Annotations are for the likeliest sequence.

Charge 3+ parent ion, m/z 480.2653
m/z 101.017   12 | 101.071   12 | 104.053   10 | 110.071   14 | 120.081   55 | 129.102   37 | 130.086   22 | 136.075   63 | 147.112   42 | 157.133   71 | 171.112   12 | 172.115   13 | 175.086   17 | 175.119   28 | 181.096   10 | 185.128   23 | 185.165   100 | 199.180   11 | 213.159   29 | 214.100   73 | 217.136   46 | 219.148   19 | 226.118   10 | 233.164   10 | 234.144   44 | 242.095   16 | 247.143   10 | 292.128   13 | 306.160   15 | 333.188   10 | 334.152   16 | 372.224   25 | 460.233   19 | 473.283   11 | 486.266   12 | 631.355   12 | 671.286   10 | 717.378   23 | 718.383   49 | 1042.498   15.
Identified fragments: 147.11 y1 | 372.22 y3 | 486.27 y4 | 1042.50 y8 | 213.16 b2 | 129.10 y1-H2O | 130.09 y1-NH3 | 185.17 a2 | 101.07 immonium Q | 110.07 immonium H | 136.08 immonium Y
Sequence: IVAIYQQHNPQK
Match confidence: probable, 90%
Molecular formula: C65H103N19O18
Error: +0.8 ppm
Neutral mass: 1437.774 Da

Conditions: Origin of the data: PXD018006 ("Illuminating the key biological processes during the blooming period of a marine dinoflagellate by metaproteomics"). Sampled organism(s): Prorocentrum donghaiense. The sample: material: cells (field phytoplankton); setting: coastal sea, dinoflagellate bloom area; extract: tryptic peptides, high-pH reversed-phase fraction. The protease here was trypsin. The measurements used Q Exactive HF as the mass spectrometer and HCD for fragmentation.